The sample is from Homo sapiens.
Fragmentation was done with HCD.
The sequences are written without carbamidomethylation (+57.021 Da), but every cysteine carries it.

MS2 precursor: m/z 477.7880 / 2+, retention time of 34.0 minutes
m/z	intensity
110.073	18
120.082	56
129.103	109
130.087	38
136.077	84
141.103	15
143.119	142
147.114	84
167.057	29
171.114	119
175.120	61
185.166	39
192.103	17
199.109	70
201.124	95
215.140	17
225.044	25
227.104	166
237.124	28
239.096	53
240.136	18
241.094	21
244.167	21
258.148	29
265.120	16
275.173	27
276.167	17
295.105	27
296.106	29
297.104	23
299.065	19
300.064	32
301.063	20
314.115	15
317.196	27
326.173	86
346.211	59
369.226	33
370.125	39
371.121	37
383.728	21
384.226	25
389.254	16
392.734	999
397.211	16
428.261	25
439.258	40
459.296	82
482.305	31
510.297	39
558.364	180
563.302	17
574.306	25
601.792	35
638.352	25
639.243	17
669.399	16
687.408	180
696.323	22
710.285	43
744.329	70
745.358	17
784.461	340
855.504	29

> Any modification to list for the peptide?
The answer is no.

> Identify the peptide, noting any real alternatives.
VAPEVLAQK
Est. probability: 0.99

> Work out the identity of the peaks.
129.103: y1-H2O
130.087: y1-NH3
143.119: a2
147.114: y1
171.114: b2
199.109: int(PE-CO)
227.104: int(PE)
258.148: y2-NH3
275.173: y2
326.173: int(PEV)
346.211: y3
383.728: y7-H2O²⁺
392.734: y7²⁺
397.211: b4
439.258: int(PEVL)
459.296: y4
510.297: int(PEVLA)
558.364: y5
638.352: int(PEVLAQ)
669.399: y6-H2O
687.408: y6
784.461: y7
855.504: y8

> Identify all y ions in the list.
y1, y2, y3, y4, y5, y6, y7 and y8.

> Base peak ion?
The m/z 392.734 peak is y7²⁺, meaning the last 7 residues (PEVLAQK), charge 2+.

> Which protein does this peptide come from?
Calcium/calmodulin-dependent protein kinase type 1 (CAMK1, Q14012), residues 185 to 193 (shared; other genes: 2).

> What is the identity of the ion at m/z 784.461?
m/z 784.461, ion y7, the last 7 residues (PEVLAQK), charge 1+.